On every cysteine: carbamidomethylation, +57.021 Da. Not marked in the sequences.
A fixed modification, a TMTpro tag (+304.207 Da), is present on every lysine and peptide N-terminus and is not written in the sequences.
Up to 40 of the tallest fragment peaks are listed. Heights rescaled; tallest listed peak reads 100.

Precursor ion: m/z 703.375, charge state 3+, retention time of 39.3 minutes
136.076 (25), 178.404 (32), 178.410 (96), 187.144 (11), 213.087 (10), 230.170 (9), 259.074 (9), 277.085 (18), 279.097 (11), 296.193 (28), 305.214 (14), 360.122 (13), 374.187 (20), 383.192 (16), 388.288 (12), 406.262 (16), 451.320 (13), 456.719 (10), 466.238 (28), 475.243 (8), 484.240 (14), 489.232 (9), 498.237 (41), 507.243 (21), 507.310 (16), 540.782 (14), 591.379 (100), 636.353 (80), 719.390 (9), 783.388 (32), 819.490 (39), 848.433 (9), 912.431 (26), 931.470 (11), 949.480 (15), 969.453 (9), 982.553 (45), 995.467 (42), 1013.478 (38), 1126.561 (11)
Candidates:
#1 TTEM[+15.9949]ETIYDLGT[-18.0106]K (prob. 0.85)
Molecular formula: C80[13C]14H152N16[15N]4O31S | Calculated mass: 2107.1004 Da | Backbone bonds with an ion: 10 of 12 | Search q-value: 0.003 | Protein match: RuvB-like 2 (RUVBL2, Q9Y230) | Residues: 165-177 | Protein's organism: Homo sapiens
Assignments: y3 591.379, b3 636.353, y6 982.553, b6-H2O 995.467, y5 819.490, b6 1013.478, b4 783.388, y3^2 296.193, b5 912.431, immonium Y 136.076, ETIY internal 507.243, EM[+15.9949] internal 277.085, b1 406.262, b2 507.310, b6-CH4SO 949.480, tag ion 305.214, y1 451.320, b7 1126.561, YD internal 279.097, EM[+15.9949]-H2O internal 259.074, b4-CH4SO 719.390, b5-CH4SO 848.433

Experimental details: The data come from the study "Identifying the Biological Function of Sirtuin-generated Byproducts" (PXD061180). Taxon: Homo sapiens. Conditions of this sample: strain: HCT116; material: cell lysate; extract: soluble fraction after 48-58 °C heat gradient; multiplexed treatments: water control, O-acetyl-ADP-ribose, ADP-ribose, nicotinamide, NAD, AMP (1 mM each). enzyme=trypsin. Fragmentation was carried out by HCD, with Orbitrap Fusion Lumos as the instrument.